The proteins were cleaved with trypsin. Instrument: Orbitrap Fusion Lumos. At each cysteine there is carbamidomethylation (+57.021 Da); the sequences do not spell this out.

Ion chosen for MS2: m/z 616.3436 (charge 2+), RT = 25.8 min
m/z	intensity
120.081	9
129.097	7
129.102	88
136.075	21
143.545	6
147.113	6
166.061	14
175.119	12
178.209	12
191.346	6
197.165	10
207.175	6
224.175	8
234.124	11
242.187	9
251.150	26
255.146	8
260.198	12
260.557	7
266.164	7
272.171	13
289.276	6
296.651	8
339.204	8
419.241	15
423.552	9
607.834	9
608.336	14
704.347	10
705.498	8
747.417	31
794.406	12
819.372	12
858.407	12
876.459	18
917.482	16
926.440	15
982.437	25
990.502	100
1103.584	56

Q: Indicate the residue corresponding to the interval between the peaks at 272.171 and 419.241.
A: That is a gap of 147.070, so it matches phenylalanine (F) (residue mass 147.068).

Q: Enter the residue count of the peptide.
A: Residue count: 10.

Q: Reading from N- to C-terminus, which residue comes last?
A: R = arginine.

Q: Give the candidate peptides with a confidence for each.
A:
- KLNESQIFPR - confident

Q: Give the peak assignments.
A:
175.119 → y1 +R
272.171 → y2 +P
419.241 → y3 +F
747.417 → y6 +SQI
876.459 → y7 +E
990.502 → y8 +N
1103.584 → y9 +L
242.187 → b2 +KL
255.146 → y2-NH3
224.175 → b2-H2O
339.204 → b3-NH3
607.834 → p-NH3^2
120.081 → immonium F